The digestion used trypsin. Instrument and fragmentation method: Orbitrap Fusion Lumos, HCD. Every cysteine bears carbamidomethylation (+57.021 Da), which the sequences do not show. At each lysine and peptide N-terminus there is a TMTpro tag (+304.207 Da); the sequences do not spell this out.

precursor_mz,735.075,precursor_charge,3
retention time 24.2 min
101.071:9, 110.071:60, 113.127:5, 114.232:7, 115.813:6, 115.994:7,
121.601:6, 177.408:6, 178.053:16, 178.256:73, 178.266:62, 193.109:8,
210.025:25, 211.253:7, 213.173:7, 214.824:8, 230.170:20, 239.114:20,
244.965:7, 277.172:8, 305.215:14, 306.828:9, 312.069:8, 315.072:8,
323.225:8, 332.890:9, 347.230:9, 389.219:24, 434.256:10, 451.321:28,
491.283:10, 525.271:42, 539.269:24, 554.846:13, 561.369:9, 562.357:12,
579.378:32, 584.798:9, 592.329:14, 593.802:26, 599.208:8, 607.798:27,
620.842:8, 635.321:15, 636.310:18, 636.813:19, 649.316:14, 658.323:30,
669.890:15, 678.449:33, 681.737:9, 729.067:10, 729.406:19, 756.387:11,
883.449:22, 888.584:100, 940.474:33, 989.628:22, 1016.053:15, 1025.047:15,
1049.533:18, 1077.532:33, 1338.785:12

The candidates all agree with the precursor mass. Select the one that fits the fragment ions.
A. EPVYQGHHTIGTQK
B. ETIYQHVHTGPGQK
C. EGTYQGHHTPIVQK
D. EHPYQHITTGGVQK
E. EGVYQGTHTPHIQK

C.

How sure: high
Peaks accounted for:
ion	m/z
y(1) +K	451.321
y(2) +Q	579.378
y(3) +V	678.449
y(5) +PI	888.584
y(6) +T	989.628
b(1) +E	434.256
b(2) +G	491.283
b(3) +T	592.329
b(5) +YQ	883.449
b(6) +G	940.474
b(7) +H	1077.532
b(7)++	539.269
b(8)++ +H	607.798
b(9)++ +T	658.323
y(2)-H2O	561.369
y(2)-NH3	562.357
y(7)-H2O++	554.846
b(9)-H2O++	649.316
a(7)	1049.533
p-H2O+++	729.067
p-NH3+++	729.406
int. HT	239.114
imm. Q	101.071
imm. H	110.071
cleaved tag	305.215